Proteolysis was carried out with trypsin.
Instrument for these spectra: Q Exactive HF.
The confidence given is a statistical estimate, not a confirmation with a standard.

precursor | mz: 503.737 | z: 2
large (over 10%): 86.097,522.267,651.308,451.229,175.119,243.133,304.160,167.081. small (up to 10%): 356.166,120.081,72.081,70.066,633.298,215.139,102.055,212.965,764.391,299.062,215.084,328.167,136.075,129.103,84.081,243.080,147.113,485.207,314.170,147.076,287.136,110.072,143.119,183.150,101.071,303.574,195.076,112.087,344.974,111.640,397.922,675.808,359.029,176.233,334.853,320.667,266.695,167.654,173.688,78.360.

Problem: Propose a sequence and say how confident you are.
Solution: [-17.0265]-QMLEAFER
Confidence: 0.99
Next best: none

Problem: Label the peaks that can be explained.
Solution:
  175.119 y1
  304.160 y2
  451.229 y3
  522.267 y4
  651.308 y5
  764.391 y6
  243.080 b2
  356.166 b3
  485.207 b4
  287.136 y2-17
  633.298 y5-18
  215.084 a2
  328.167 a3
  215.139 int. LE-28
  243.133 int. LE
  314.170 int. LEA
  86.097 imm(L/I)
  101.071 imm(Q)
  102.055 imm(E)
  112.087 imm(R-17)
  120.081 imm(F)